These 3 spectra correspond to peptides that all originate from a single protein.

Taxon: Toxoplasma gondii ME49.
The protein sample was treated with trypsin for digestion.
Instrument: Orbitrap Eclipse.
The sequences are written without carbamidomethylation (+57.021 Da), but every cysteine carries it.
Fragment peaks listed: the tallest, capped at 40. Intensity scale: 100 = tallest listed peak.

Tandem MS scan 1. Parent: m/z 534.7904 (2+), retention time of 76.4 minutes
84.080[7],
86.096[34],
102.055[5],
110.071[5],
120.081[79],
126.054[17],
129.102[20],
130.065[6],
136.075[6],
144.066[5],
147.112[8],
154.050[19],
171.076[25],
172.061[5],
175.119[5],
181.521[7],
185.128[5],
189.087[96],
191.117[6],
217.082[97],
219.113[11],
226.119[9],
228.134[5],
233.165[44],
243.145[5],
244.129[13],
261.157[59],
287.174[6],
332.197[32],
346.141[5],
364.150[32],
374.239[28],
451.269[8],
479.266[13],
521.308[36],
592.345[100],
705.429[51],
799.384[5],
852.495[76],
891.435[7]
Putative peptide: SEFIAFLNK [near certain, 99%]
Fragment matches:
| m/z | ion |
|---|---|
| 147.112 | y1 |
| 261.157 | y2 |
| 374.239 | y3 |
| 521.308 | y4 |
| 592.345 | y5 |
| 705.429 | y6 |
| 852.495 | y7 |
| 217.082 | b2 |
| 364.150 | b3 |
| 129.102 | y1-H2O |
| 243.145 | y2-H2O |
| 244.129 | y2-NH3 |
| 346.141 | b3-H2O |
| 189.087 | a2 |
| 185.128 | internal IA |
| 191.117 | internal AF-CO |
| 219.113 | internal AF |
| 228.134 | internal LN |
| 332.197 | internal FIA |
| 479.266 | internal FIAF |
| 84.080 | Imm-K-NH3 |
| 86.096 | Imm-L/I |
| 102.055 | Imm-E |
| 120.081 | Imm-F |

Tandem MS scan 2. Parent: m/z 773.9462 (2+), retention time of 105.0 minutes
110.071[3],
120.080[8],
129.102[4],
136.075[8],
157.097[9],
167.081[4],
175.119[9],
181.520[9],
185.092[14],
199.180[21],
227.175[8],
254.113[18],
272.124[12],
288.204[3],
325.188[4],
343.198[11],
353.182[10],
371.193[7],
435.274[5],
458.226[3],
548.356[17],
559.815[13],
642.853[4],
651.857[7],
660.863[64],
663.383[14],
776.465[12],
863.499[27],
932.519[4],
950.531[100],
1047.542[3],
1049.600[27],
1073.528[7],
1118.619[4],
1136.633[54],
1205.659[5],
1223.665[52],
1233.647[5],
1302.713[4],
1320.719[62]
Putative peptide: LLPSSVSSLDIFLR [near certain, 99%]
Fragment matches:
| m/z | ion |
|---|---|
| 175.119 | y1 |
| 288.204 | y2 |
| 435.274 | y3 |
| 548.356 | y4 |
| 663.383 | y5 |
| 776.465 | y6 |
| 863.499 | y7 |
| 950.531 | y8 |
| 1049.600 | y9 |
| 1136.633 | y10 |
| 1223.665 | y11 |
| 1320.719 | y12 |
| 660.863 | y12++ |
| 227.175 | b2 |
| 932.519 | y8-H2O |
| 1118.619 | y10-H2O |
| 559.815 | y10-H2O++ |
| 1205.659 | y11-H2O |
| 1302.713 | y12-H2O |
| 651.857 | y12-H2O++ |
| 199.180 | a2 |
| 157.097 | internal PS-CO |
| 167.081 | internal PS-H2O |
| 185.092 | internal PS |
| 254.113 | internal PSS-H2O |
| 272.124 | internal PSS |
| 371.193 | internal PSSV |
| 458.226 | internal PSSVS |
| 120.080 | Imm-F |

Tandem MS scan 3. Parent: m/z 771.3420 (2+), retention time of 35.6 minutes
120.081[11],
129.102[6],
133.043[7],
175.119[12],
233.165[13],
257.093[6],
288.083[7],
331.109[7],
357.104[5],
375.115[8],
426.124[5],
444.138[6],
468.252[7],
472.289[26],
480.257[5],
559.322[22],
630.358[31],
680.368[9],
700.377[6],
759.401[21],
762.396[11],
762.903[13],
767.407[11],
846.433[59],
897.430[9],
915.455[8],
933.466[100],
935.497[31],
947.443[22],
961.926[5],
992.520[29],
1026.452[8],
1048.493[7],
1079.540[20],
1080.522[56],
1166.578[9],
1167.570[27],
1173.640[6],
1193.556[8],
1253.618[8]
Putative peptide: GDDSSFSSEASPTVR [near certain, 99%]
Fragment matches:
| m/z | ion |
|---|---|
| 175.119 | y1 |
| 472.289 | y4 |
| 559.322 | y5 |
| 630.358 | y6 |
| 759.401 | y7 |
| 846.433 | y8 |
| 933.466 | y9 |
| 1167.570 | y11 |
| 288.083 | b3 |
| 375.115 | b4 |
| 915.455 | y9-H2O |
| 357.104 | b4-H2O |
| 444.138 | b5-H2O |
| 120.081 | Imm-F |

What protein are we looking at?
EF hand domain-containing protein (TGME49_216620, A0A125YJZ8).